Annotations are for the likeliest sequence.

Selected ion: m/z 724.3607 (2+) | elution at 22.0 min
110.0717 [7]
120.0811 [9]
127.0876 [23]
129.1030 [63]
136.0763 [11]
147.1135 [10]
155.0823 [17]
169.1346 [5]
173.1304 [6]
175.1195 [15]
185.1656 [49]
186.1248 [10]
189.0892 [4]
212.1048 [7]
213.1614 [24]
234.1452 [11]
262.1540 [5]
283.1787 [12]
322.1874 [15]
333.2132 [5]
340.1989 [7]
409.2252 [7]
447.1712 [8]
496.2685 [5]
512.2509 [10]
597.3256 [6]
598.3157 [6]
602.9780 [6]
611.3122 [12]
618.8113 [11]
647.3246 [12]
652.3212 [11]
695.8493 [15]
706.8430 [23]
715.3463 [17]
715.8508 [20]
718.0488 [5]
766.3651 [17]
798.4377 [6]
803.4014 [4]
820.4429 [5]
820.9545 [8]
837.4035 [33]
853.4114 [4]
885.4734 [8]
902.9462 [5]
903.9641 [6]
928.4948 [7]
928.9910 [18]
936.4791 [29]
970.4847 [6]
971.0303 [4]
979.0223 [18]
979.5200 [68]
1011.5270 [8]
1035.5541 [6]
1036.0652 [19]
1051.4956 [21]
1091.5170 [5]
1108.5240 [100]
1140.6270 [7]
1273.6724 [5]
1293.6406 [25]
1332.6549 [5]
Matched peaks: 120.08 [immonium F], 127.09 [a(2)], 155.08 [b(2)], 175.12 [y(1)], 186.12 [int GK], 212.10 [b(3)], 262.15 [y(2)], 283.18 [int PGK], 322.19 [b(4)-H2O], 340.20 [b(4)], 409.23 [y(3)], 512.25 [b(6)], 611.31 [b(7)], 618.81 [y(11)^2], 647.32 [y(12)^2], 652.32 [y(5)], 695.85 [y(13)^2], 715.35 [parent-H2O^2], 715.85 [parent-NH3^2], 766.37 [y(6)], 837.40 [y(7)], 853.41 [b(10)], 936.48 [y(8)], 1051.50 [y(9)], 1108.52 [y(10)], 1293.64 [y(12)]
Best candidate: GPGKGDVANGWFSR (0.99)
Modified residues: none; Chemical formula: C64H94N20O19; Theoretical neutral mass: 1446.7004 Da; Share of listed intensity explained: 50%; Neutral mass: 1446.707 Da

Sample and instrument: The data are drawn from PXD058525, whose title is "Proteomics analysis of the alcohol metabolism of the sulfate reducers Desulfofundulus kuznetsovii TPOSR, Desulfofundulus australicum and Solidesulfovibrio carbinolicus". Sample details: material: cells; genotype: wild type; treatment: electron donor: ethanol; dose: 20 mM; medium: sulfate basal medium with cobalt and vitamin B12; time: mid-exponential phase. The sample was digested using trypsin. Mass spectrometer: Orbitrap Exploris 480. Fragmentation method: HCD.